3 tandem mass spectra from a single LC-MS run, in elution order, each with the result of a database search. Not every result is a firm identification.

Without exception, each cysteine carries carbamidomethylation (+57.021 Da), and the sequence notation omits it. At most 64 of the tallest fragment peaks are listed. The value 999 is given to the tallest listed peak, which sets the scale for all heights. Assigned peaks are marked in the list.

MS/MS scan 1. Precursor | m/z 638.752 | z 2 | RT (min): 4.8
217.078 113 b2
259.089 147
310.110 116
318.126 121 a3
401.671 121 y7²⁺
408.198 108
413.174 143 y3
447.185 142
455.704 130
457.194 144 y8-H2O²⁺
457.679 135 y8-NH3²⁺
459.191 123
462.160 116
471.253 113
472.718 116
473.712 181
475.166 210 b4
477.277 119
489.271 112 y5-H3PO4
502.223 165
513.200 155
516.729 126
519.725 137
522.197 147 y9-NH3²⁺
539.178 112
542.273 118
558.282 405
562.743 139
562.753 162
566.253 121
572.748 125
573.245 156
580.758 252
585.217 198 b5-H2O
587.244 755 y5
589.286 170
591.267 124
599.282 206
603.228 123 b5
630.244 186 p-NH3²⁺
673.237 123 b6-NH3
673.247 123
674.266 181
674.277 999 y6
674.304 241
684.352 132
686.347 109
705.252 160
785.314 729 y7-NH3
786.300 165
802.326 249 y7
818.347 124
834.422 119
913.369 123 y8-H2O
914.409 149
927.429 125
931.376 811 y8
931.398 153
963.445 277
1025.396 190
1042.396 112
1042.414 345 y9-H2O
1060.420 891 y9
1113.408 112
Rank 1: SEEEQSSSS(ph)VK (0.65); SEEEQSSS(ph)SVK (0.20); SEEEQSS(ph)SSVK (0.10)
Species: Homo sapiens
Neutral mass: 1275.489 Da

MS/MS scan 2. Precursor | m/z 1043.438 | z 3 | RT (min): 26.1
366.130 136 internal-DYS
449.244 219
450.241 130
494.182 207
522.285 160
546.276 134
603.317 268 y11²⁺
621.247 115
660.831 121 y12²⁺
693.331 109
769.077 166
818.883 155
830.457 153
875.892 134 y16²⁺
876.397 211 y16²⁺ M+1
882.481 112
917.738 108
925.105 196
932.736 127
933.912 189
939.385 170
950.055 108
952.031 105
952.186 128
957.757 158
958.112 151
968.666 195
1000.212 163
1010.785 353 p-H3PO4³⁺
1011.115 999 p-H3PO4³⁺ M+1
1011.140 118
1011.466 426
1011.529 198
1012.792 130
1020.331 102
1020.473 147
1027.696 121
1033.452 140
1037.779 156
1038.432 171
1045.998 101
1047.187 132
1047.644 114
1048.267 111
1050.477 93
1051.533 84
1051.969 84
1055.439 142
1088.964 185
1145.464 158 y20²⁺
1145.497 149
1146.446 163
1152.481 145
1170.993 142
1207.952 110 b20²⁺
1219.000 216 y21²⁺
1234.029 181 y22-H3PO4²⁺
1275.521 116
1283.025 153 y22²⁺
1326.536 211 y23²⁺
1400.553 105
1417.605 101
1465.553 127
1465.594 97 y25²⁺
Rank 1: VVDYSQFQES(ph)DDADEDYGRDSGPPTKK (0.85)
Elemental formula: C129H191N34O55P
Cleavages seen: 9 of 26
Species: Homo sapiens
Neutral mass: 3127.292 Da

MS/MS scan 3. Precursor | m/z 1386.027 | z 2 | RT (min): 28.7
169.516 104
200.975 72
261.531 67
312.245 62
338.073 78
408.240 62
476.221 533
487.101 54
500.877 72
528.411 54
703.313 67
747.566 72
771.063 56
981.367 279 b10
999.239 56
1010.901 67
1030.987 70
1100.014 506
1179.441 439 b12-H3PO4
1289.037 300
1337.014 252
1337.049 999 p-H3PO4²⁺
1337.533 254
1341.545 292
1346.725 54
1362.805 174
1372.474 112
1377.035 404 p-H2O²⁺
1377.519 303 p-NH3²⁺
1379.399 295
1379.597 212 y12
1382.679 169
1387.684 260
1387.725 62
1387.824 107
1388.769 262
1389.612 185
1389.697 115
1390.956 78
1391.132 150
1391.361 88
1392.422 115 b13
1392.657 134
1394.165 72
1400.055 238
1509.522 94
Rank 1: GAAS(ph)QARGSDS(ph)EDGEFEIQAEDDAR (0.35); GAASQARGS(ph)DS(ph)EDGEFEIQAEDDAR (0.20); GAAS(ph)QARGS(ph)DSEDGEFEIQAEDDAR (0.05)
Neutral mass: 2770.039 Da

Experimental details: The sample analysed here came from Homo sapiens. Sample conditions: strain: HEK293T; material: cell lysate; extract: TiO2 phosphopeptide enrichment; genotype: GFP only (control). The enzyme used for digestion was trypsin.